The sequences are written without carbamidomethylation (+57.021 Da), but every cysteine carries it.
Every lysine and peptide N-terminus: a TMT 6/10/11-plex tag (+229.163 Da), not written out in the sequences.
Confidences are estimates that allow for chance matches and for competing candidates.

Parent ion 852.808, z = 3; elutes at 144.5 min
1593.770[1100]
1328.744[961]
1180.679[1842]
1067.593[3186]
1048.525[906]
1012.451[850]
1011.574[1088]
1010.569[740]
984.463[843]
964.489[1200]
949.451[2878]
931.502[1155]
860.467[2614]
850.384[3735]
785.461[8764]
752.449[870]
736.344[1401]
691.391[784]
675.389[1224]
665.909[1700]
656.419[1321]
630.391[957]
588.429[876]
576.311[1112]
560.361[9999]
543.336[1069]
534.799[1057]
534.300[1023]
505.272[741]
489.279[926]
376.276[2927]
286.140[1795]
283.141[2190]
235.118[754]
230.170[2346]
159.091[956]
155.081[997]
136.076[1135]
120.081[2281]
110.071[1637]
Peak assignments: immonium F 120.081; int(PG) 155.081; cleaved tag 230.170; int(PGAG) 283.141; y1 376.276; b3 543.336; y3 560.361; b4 656.419; y4 675.389; b5 785.461; y7 860.467; y8 931.502; b8 1010.569; b9 1067.593; b10 1180.679
Putative IDs:
#1 ALELEPGAGLFVAQAGGADPSK: confident, 99%
Mods: only the fixed ones; Elemental formula: C109[13C]8H188N26[15N]2O35; Matched intensity: 58%; Bond coverage: 11 of 21; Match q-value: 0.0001; Source protein: Thrombospondin-like N-terminal domain-containing protein (COL18A1, A0ABI7ZPG2); Species: Felis catus; Stretches of unproven order: A1-E3, P6-A8, F11-Q14, G16-A18, P20-S21

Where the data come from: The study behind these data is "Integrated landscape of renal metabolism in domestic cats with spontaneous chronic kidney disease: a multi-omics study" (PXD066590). In terms of species, the sample is from Felis catus. Sample details: material: kidney medulla. Enzymatic digestion was performed using trypsin. The mass spectrometer used for acquisition was Orbitrap Fusion Lumos.